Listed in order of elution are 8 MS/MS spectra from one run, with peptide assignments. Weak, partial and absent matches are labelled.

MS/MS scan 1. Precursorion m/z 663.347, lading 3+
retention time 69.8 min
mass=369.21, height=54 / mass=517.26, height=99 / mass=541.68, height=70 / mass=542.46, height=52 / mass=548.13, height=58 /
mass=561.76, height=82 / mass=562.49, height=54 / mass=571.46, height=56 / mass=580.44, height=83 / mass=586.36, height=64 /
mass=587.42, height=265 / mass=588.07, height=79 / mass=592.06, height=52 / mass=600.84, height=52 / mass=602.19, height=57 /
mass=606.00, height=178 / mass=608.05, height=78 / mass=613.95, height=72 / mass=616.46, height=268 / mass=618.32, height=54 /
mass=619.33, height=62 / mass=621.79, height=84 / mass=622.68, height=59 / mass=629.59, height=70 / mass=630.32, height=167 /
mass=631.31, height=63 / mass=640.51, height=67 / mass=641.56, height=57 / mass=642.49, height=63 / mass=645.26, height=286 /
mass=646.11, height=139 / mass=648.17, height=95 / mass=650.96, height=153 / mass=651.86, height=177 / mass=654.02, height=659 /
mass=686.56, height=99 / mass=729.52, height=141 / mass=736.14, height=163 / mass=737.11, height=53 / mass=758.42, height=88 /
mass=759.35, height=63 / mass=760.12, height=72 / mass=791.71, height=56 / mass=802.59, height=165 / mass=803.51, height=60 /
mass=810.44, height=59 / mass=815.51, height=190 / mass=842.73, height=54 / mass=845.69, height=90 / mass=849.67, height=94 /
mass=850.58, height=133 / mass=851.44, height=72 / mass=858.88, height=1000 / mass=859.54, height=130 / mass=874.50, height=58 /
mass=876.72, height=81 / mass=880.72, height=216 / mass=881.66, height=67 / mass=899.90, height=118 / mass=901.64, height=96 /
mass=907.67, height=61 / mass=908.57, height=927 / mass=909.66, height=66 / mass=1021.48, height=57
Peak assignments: 517.26 y5; 616.46 y6; 729.52 y7; 608.05 y11++; 758.42 y14++; 815.51 y15++; 858.88 y16++; 908.57 y17++; 630.32 b12++
Putative peptide: TAVSNN(deam)ADNKNELVSLAVK, 0.20; TAVSNNADNKN(deam)ELVSLAVK, 0.20; TAVSNNADN(deam)KNELVSLAVK, 0.15; something else, 0.45
Precursor neutral mass: 1987.019 Da

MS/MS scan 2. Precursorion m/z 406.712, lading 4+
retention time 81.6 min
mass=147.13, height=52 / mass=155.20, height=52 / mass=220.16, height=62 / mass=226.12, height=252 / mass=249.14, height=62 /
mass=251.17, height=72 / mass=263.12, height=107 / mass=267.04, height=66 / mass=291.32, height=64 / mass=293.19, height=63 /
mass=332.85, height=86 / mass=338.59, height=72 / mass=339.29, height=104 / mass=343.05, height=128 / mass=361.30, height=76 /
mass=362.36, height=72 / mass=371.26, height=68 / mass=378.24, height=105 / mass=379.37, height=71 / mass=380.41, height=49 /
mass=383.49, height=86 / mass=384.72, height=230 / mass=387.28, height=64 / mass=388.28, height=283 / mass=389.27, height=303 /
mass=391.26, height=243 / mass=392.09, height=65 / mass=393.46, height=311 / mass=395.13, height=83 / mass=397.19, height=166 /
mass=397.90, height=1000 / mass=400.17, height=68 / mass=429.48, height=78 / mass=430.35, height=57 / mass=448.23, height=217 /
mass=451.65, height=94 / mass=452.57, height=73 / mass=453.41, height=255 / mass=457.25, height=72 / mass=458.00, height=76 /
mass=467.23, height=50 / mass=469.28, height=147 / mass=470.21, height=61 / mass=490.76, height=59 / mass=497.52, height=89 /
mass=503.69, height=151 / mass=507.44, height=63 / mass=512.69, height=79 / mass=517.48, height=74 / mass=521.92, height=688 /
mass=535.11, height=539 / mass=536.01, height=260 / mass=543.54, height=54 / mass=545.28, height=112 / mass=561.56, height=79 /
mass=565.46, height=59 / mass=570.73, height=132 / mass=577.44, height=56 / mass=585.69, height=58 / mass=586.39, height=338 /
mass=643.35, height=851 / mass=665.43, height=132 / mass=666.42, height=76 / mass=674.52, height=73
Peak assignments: 155.20 y1; 226.12 y2; 339.29 y3; 453.41 y4; 251.17 b2; 467.23 b4; 448.23 b7++; 586.39 b9++; 643.35 b10++; 521.92 y8++ or b8++
Putative peptide: HLDTDR(+10)FFENIAK(+8), 0.99
Mods: a heavy SILAC label on R6 and a heavy SILAC label on K13 | Calculated mass: 1622.8172 Da | Precursor neutral mass: 1622.819 Da

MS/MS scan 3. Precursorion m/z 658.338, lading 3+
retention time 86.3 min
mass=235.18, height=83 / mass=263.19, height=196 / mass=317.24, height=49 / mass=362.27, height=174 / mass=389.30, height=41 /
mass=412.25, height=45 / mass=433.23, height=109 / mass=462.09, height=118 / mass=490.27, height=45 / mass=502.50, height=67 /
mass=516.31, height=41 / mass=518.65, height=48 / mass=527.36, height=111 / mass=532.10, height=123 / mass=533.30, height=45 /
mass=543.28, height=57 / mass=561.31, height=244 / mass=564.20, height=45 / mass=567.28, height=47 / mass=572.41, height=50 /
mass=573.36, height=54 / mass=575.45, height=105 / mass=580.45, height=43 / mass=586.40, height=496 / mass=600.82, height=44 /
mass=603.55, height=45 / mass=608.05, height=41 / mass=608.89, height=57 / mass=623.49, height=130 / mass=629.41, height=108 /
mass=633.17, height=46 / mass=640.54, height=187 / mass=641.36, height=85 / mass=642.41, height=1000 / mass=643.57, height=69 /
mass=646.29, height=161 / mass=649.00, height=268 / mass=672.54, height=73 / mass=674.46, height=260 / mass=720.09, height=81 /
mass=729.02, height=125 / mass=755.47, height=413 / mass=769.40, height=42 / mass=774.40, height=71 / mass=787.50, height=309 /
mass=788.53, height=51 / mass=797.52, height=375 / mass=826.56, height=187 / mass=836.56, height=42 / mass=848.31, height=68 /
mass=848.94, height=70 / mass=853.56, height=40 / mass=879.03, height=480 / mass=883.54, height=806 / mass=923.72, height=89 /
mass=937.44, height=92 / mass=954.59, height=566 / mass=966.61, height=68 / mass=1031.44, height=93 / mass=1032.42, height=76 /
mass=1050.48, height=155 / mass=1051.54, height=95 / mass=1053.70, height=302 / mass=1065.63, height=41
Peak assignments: 389.30 y3; 502.50 y4; 672.54 y6; 787.50 y7; 923.72 y8; 729.02 y12++; 797.52 y13++; 532.10 y13+++; 879.03 y14++; 586.40 y14+++; 646.29 b5; 774.40 b6; 937.44 b7; 1050.48 b8; 836.56 b14++; 769.40 y7-H2O; 720.09 y12-H2O++; 362.27 b3-H2O; 642.41 b10-H2O++; 788.53 y7 iso1; 1051.54 b8 iso1
Putative peptide: SEYHEQYLK(+8)DAVLSFK(+8), 0.99
Mods: a heavy SILAC label on K9 and a heavy SILAC label on K16 | Calculated mass: 1971.9913 Da | Precursor neutral mass: 1971.992 Da

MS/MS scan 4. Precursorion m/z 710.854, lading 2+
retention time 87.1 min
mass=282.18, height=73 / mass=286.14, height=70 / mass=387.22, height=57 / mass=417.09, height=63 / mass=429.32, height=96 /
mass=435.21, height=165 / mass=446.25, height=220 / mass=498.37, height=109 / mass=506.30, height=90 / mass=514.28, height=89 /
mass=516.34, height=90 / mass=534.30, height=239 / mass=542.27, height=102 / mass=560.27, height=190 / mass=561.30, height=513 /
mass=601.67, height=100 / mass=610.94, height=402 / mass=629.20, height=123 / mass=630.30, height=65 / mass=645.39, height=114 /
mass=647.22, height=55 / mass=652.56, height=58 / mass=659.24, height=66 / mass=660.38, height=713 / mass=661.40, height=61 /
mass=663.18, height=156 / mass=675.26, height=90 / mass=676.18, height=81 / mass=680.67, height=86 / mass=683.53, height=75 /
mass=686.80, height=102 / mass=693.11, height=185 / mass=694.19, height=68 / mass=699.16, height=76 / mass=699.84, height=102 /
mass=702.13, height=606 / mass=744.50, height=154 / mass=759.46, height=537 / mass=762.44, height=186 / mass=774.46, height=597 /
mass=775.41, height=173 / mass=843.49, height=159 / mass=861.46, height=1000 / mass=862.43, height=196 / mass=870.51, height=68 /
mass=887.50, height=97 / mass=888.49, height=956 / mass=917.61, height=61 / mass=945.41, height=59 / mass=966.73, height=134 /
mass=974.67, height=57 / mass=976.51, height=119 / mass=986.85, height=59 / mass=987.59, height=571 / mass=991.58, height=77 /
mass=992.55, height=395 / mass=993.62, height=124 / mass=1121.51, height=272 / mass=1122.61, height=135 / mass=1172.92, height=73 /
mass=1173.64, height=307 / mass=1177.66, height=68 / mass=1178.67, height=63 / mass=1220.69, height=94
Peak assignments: 286.14 y2; 514.28 y4; 774.46 y6; 861.46 y7; 992.55 y8; 1121.51 y9; 561.30 y9++; 1220.69 y10; 610.94 y10++; 429.32 b4; 560.27 b5; 647.22 b6; 744.50 b7; 660.38 y5-NH3; 843.49 y7-H2O; 282.18 b3-H2O; 542.27 b5-H2O; 702.13 parent-H2O++; 775.41 y6 iso1; 862.43 y7 iso1; 993.62 y8 iso1; 1122.61 y9 iso1
Putative peptide: VTVEMSPYDLTR(+10), 0.99
Mods: a heavy SILAC label on R12 | Calculated mass: 1419.6943 Da | Precursor neutral mass: 1419.693 Da

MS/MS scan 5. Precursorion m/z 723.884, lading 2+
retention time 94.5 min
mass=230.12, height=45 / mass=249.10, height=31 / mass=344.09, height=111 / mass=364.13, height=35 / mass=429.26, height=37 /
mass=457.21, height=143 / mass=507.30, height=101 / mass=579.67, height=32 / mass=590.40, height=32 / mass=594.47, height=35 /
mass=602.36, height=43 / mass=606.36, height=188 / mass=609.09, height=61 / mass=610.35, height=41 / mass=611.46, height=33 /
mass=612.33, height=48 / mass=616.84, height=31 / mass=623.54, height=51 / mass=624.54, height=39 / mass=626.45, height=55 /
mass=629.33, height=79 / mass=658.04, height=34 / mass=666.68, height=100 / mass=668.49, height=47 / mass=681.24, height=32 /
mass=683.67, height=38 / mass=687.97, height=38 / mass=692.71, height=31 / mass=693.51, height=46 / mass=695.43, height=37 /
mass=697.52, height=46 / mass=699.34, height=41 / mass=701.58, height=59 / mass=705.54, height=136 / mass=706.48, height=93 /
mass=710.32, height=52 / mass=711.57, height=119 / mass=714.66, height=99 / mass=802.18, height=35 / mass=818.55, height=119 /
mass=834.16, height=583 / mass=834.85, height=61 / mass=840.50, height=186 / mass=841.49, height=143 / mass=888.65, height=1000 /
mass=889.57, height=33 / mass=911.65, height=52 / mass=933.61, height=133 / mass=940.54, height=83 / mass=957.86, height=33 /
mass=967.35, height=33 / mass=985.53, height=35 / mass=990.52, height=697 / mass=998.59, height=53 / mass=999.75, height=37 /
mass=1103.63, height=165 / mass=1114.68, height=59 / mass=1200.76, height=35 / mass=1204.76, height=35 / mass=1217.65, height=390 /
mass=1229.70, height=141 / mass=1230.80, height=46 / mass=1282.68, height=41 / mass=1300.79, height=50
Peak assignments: 507.30 y4; 606.36 y5; 818.55 y7; 933.61 y8; 990.52 y9; 1103.63 y10; 1217.65 y11; 230.12 b2; 344.09 b3; 457.21 b4; 629.33 b6; 841.49 b8; 940.54 b9; 1300.79 b12; 612.33 b6-NH3; 710.32 b7-H2O; 1282.68 b12-H2O; 429.26 a4; 714.66 parent-H2O++
Putative peptide: (cam)-TANIGDVIVC(cam)TVK, 0.55; something else, 0.45
Precursor neutral mass: 1445.753 Da

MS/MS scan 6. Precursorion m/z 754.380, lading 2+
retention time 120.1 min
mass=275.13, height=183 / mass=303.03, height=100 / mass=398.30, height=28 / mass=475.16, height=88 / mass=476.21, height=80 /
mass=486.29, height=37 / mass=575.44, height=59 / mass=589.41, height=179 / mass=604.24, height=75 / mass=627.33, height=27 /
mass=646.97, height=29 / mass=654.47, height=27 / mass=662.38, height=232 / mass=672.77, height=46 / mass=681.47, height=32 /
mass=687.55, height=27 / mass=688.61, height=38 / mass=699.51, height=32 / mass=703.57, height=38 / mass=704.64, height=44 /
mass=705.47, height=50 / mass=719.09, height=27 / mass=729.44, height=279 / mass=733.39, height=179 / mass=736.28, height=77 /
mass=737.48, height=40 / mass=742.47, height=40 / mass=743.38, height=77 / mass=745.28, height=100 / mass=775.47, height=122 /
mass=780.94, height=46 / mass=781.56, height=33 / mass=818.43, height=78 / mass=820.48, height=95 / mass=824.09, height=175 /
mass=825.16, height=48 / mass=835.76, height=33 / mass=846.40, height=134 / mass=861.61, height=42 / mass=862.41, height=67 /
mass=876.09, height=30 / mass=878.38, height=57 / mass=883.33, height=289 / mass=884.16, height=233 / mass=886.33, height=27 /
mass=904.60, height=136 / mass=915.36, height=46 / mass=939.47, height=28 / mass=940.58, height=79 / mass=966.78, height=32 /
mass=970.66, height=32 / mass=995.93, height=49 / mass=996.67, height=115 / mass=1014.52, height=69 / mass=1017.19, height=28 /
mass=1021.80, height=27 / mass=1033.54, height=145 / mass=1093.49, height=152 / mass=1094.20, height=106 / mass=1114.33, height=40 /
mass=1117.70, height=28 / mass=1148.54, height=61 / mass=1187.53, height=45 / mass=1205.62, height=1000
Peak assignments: 575.44 y5; 662.38 y6; 775.47 y7; 904.60 y8; 1033.54 y9; 1148.54 y10; 1205.62 y11; 303.03 b2; 475.16 b4; 604.24 b5; 733.39 b6; 846.40 b7; 1187.53 y11-H2O; 915.36 b8-H2O; 1014.52 b9-H2O; 275.13 a2; 818.43 a7; 745.28 parent-H2O++
Putative peptide: (+26)-YLGDEEISVSELK, 0.75; something else, 0.25
Precursor neutral mass: 1506.745 Da

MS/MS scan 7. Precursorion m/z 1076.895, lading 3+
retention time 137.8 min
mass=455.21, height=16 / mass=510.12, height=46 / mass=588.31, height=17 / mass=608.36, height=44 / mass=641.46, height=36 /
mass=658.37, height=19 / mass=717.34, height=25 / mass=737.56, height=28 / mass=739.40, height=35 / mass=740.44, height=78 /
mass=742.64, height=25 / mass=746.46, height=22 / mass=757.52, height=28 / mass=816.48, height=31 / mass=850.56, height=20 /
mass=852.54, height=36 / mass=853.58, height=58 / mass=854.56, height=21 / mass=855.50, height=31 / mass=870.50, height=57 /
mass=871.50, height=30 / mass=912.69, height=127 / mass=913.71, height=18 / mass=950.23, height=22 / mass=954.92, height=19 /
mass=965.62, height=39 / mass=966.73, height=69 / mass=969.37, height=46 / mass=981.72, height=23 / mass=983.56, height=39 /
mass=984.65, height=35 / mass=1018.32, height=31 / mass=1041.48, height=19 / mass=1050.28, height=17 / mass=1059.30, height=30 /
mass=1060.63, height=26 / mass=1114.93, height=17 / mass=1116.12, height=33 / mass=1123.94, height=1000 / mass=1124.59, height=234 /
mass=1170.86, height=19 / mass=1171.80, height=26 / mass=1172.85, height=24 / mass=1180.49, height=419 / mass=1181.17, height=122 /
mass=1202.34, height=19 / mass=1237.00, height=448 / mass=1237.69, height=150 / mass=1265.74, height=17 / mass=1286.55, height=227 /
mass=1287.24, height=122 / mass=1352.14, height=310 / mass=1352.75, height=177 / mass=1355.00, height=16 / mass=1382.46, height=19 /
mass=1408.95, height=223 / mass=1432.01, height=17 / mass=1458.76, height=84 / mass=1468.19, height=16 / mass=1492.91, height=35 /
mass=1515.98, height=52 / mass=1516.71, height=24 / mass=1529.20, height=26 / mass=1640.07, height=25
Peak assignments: 608.36 y5; 850.56 y7; 746.46 y12++; 1123.94 y19++; 1180.49 y20++; 1237.00 y21++; 1286.55 y22++; 1352.14 y23++; 658.37 b6; 757.52 b7; 870.50 b8; 983.56 b9; 739.40 b7-H2O; 740.44 b7-NH3; 852.54 b8-H2O; 853.58 b8-NH3; 965.62 b9-H2O; 1181.17 b21-H2O++; 1237.69 b22-H2O++; 854.56 b8-NH3 iso1; 871.50 b8 iso1
Putative peptide: QADVIMVLLPDEIQGDVYK(+8)NEIEPNLEK(+8), 0.90
Mods: a heavy SILAC label on K19 and a heavy SILAC label on K28 | Calculated mass: 3227.6606 Da | Precursor neutral mass: 3227.663 Da

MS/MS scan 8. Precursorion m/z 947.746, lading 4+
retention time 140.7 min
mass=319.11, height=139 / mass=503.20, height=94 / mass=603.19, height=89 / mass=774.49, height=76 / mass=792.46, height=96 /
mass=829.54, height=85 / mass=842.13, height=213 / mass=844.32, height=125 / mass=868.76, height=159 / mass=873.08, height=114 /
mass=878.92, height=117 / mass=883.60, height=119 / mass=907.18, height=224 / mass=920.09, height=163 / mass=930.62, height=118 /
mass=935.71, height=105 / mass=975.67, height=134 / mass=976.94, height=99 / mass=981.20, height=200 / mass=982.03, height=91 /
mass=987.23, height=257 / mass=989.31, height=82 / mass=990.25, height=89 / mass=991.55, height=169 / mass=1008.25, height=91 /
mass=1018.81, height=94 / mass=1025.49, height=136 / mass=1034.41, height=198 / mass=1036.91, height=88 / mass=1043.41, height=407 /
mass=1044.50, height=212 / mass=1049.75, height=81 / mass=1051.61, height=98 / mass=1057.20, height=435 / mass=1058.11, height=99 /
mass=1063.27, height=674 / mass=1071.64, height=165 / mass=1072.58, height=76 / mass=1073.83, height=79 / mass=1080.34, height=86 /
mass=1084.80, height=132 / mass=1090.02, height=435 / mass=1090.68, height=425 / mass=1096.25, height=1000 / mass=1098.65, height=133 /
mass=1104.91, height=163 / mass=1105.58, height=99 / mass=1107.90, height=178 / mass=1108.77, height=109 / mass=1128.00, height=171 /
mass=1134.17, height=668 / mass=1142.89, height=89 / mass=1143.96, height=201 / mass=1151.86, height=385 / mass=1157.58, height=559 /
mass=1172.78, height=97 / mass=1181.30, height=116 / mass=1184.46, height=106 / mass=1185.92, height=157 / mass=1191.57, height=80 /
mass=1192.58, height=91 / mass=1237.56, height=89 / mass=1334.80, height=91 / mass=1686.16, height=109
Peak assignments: 792.46 y15++; 842.13 y16++; 1043.41 y20++; 1107.90 y21++; 1181.30 y22++; 868.76 y24+++; 1063.27 y29+++; 1096.25 y30+++; 1157.58 y32+++; 319.11 b2; 503.20 b4; 829.54 b7; 1237.56 b22++; 1071.64 y10-NH3; 1098.65 y21-H2O++; 1090.02 y30-H2O+++; 989.31 b17++ or y9
Putative peptide: (+26)-EYAIVNLDQLNKFEDGTEVTPALLVESGVVKNEK, 0.35; something else, 0.65
Precursor neutral mass: 3786.955 Da

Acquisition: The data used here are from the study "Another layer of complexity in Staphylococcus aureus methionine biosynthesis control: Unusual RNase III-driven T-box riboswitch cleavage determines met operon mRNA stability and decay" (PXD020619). The analysed material came from Staphylococcus aureus subsp. aureus str. Newman. Glass-bead lysis, TCEP reduction, iodoacetamide alkylation, tryptic in-solution digest, C18 ZipTip desalting; nanoLC (20 cm C18, 180 min acetonitrile gradient) on Orbitrap Elite/Velos Pro, full scan at 60,000 resolution, top-20 CID MS/MS in ion trap. Protease for the digest: trypsin. The method of fragmentation was CID. Low-resolution MS/MS; allow 0.5 m/z on fragment masses.